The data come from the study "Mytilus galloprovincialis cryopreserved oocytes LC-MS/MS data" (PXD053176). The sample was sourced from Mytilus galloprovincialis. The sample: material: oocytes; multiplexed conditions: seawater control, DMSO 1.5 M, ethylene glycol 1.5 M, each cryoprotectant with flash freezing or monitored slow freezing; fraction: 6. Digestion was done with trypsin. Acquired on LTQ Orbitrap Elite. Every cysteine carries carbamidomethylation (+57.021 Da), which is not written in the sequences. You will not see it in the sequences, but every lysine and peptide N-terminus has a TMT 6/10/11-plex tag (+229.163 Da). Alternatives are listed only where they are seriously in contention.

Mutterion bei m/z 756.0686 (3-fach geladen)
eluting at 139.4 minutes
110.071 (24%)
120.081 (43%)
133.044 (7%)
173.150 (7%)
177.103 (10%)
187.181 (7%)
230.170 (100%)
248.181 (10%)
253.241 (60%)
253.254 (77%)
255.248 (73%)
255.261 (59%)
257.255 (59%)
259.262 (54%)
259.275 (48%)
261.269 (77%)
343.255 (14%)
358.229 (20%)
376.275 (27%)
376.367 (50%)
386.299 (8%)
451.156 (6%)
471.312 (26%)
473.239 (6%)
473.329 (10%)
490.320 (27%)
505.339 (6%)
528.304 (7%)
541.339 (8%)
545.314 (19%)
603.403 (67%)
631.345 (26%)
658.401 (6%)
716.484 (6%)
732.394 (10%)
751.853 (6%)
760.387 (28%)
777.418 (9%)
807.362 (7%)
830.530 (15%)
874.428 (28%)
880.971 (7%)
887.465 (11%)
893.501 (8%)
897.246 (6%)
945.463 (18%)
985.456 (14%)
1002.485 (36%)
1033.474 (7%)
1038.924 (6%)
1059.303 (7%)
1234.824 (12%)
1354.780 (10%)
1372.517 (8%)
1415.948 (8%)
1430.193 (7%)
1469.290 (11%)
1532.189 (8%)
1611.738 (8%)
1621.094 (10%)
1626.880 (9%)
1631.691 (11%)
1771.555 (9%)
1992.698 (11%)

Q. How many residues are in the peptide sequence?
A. Residue count: 16.

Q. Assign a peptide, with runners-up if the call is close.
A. {"QLCENAGFDATNILNK": "firm, 99%"}

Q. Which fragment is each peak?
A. y1 (376.275) | y2 (490.320) | y3 (603.403) | y4 (716.484) | y5 (830.530) | b1 (358.229) | b2 (471.312) | b3 (631.345) | b4 (760.387) | b5 (874.428) | b6 (945.463) | b7 (1002.485) | b7-NH3 (985.456) | a4 (732.394) | imm. F (120.081) | imm. C(cam) (133.044) | tag ion (230.170)